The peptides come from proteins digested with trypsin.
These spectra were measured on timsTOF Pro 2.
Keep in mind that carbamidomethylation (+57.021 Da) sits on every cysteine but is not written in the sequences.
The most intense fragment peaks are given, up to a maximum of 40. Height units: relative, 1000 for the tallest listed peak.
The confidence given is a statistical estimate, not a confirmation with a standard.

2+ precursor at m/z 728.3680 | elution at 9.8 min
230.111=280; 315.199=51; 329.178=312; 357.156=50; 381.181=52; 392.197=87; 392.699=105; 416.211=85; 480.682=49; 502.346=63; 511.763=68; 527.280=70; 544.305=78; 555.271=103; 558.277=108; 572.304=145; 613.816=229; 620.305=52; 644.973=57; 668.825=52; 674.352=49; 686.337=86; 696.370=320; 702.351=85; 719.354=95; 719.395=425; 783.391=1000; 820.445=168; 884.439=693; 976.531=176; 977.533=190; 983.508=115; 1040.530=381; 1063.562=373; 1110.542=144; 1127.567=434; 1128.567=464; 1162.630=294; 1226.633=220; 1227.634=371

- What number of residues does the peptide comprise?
  Residues: 13.

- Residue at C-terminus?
  Arginine, written R.

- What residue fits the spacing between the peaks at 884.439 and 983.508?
  The gap amounts to 99.069; the matching residue is valine (V) at residue mass 99.068.

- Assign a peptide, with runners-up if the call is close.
  TQVSGVTPQHM(ox)VR, 0.99

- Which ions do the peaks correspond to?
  [(558.277, "y4"), (686.337, "y5 +Q"), (783.391, "y6 +P"), (392.197, "y6++"), (884.439, "y7 +T"), (983.508, "y8 +V"), (1040.530, "y9 +G"), (1127.567, "y10 +S"), (1226.633, "y11 +V"), (613.816, "y11++"), (230.111, "b2 +TQ"), (329.178, "b3 +V"), (416.211, "b4 +S"), (572.304, "b6 +GV"), (719.395, "y6-CH4SO"), (820.445, "y7-CH4SO"), (976.531, "y9-CH4SO"), (511.763, "y9-H2O++"), (1063.562, "y10-CH4SO"), (1110.542, "y10-NH3"), (1162.630, "y11-CH4SO"), (555.271, "b6-NH3"), (544.305, "a6"), (696.370, "p-CH4SO++"), (719.354, "p-H2O++"), (977.533, "y9-CH4SO M+1"), (1128.567, "y10 M+1")]

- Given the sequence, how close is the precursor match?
  m/z calculated: 728.3723. Resulting error: -5.9 ppm.